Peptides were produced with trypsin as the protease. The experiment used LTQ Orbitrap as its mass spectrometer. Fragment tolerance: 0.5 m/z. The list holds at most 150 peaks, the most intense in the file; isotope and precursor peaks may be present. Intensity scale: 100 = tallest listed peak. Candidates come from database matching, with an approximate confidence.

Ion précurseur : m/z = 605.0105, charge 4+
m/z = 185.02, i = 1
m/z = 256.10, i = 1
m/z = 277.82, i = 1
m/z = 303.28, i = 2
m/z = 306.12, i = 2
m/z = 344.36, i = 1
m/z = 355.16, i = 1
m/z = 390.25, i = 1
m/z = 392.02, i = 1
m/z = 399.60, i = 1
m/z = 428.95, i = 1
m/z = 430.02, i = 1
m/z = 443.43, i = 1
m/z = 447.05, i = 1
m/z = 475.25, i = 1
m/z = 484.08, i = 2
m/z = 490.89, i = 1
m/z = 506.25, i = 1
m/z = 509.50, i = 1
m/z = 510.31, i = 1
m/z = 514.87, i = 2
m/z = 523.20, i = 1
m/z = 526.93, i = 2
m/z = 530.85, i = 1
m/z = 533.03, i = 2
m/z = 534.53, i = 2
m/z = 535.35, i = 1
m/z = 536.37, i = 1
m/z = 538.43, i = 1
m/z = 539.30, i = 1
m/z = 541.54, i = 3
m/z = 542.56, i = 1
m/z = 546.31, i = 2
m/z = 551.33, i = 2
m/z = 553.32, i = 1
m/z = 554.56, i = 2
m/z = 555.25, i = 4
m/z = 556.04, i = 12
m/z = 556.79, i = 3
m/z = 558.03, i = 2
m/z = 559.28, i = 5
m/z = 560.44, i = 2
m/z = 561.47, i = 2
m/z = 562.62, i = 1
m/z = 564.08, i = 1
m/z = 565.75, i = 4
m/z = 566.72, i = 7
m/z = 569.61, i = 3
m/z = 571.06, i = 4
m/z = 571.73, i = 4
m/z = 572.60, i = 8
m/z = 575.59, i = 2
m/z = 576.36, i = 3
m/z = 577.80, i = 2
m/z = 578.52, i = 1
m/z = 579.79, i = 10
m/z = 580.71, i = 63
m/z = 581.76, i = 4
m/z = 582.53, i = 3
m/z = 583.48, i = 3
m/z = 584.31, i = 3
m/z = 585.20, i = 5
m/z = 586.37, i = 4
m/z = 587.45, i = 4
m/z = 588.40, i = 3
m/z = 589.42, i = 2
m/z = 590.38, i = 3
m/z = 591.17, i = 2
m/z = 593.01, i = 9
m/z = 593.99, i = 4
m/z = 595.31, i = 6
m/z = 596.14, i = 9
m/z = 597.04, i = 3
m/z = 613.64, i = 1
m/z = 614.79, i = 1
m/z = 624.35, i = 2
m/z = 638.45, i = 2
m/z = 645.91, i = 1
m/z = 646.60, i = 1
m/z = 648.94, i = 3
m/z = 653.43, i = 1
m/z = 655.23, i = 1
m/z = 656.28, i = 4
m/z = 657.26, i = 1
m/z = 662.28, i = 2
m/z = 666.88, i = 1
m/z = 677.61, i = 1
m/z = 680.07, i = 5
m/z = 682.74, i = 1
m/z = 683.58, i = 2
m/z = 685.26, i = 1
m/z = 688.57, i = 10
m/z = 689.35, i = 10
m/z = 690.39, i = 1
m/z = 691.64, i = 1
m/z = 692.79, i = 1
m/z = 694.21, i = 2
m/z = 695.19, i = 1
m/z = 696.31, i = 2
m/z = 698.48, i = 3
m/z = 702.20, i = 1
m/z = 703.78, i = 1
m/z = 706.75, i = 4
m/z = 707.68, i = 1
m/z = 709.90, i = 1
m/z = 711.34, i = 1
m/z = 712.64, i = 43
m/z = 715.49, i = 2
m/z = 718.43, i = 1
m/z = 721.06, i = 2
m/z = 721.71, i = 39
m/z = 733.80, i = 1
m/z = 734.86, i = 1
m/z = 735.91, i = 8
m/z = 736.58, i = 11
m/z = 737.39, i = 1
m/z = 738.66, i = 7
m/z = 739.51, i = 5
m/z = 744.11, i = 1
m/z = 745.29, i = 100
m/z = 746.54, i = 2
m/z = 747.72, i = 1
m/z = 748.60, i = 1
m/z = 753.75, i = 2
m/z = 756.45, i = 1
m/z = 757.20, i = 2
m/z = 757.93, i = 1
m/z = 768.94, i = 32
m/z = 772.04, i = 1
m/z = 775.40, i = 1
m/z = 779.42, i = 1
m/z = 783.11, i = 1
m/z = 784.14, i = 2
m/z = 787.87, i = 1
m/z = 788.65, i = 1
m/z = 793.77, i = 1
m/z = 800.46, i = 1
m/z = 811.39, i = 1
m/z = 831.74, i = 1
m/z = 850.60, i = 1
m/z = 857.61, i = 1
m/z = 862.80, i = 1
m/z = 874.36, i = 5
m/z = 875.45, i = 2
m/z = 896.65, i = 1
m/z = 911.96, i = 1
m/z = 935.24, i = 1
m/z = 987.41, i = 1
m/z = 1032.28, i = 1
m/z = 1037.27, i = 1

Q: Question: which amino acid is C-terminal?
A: Lysine, written K.

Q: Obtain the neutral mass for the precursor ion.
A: 2416.013 Da, calculated as (m/z − 1.00728) × 4.

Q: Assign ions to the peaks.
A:
572.60	y5
721.71	y18³⁺
745.29	y19³⁺
768.94	y20³⁺
595.31	b6
596.14	b11²⁺
736.58	b13²⁺
648.94	y11-H3PO4²⁺
712.64	y19-H3PO4³⁺
874.36	b16-H3PO4²⁺
580.71	precursor-H3PO4⁴⁺

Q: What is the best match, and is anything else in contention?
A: IAAPELQKGDS[+79.9663]DS[+79.9663]EEDEPAKK (0.95)

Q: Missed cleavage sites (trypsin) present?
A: Number missed: 2, directly after K8 and K20.